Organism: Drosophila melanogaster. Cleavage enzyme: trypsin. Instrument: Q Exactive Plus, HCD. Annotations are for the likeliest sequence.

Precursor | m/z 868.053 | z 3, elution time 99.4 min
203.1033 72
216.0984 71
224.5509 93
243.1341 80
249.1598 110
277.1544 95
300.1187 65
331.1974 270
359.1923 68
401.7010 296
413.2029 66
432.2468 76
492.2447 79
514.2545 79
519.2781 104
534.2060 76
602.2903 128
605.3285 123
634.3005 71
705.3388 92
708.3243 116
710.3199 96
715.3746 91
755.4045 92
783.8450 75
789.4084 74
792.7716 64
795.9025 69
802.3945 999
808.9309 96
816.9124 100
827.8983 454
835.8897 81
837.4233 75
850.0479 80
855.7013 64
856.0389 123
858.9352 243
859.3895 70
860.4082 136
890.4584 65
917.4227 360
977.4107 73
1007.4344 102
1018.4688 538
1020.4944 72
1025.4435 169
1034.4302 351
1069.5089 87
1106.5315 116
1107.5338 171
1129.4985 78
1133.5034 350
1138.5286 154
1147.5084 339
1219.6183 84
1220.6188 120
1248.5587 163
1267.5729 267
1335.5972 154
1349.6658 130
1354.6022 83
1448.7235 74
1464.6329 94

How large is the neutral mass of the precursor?
Evaluating 3 × (m/z − 1.00728) gives 2601.137 Da.

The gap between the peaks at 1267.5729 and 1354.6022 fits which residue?
The difference is 87.0293, which corresponds to serine (S), residue mass 87.0320.

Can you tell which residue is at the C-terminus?
Lysine, i.e. K.

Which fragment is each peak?
ion	m/z
int. LE	243.13
y3	331.20
b3	359.19
y8²⁺	401.70
y4	432.25
int. KESF	492.24
y5	519.28
y6	634.30
y7	705.34
b6	708.32
b14-H2O²⁺	783.85
y8	802.39
y9	917.42
b9-H2O	1007.43
y10	1018.47
b9	1025.44
y11-H2O	1129.50
b10	1138.53
y11	1147.51
y12	1248.56
b11	1267.57
y13	1335.60
b12	1354.60
y14	1464.63

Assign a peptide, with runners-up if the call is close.
TKESFDESTLESTETDPADSTPSK
How sure: 99%
Likely interfering peptide: TPSVELSETTANVEQK, charge 2, m/z 866.93; its peaks: b5 514.25, y7 789.41, y8 890.46, y10 1106.53, y11 1219.62